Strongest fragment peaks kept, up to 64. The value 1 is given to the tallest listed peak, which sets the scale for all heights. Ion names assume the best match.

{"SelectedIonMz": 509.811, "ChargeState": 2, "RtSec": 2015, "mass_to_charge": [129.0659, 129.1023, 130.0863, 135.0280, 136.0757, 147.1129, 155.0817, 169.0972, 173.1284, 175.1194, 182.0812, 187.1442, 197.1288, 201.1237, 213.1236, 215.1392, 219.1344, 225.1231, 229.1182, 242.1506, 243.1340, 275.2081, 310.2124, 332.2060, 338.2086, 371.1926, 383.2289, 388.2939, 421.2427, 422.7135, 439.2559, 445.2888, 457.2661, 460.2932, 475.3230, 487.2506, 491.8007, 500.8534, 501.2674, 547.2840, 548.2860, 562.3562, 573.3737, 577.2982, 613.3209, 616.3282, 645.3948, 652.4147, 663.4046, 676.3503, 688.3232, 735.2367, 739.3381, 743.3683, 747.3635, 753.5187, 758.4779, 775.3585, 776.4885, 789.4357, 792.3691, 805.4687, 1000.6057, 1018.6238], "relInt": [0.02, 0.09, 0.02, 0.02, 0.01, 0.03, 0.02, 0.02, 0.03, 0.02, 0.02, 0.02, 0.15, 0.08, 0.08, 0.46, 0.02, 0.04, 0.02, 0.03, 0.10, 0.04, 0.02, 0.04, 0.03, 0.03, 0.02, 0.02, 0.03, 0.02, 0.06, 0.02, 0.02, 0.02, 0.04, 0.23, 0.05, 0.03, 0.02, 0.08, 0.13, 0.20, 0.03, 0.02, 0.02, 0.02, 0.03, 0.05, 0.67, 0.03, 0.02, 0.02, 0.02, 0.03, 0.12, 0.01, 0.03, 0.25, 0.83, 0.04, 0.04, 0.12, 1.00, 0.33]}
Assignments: y1 (147.1129), y2 (275.2081), y3 (388.2939), y4 (475.3230), y5 (562.3562), y6 (663.4046), y6 2+ (332.2060), y7 (776.4885), y8 2+ (445.2888), b2 (243.1340), b4 (457.2661), y1-H2O (129.1023), y1-NH3 (130.0863), y6-H2O (645.3948), y7-H2O (758.4779), b2-H2O (225.1231), b3-H2O (338.2086), b4-H2O (439.2559), b6-H2O (613.3209), a2 (215.1392), internal-SI-CO (173.1284), internal-SI (201.1237)
Top candidate: EIITSSIKK
ID confidence: 0.99
Modifications: none
Formula: C45H83N11O15
Calculated mass: 1017.6070 Da
Share of listed intensity explained: 47%
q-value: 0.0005
Protein: Protein BRICK1 (BRK1, Q8WUW1)
Location: 23-31
Measured neutral mass: 1017.607 Da

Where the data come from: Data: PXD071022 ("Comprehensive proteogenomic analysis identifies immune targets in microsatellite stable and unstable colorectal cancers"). The analysed material came from Homo sapiens. The experiment did not involve protease digestion of the sample. The mass spectrometer was Orbitrap Ascend.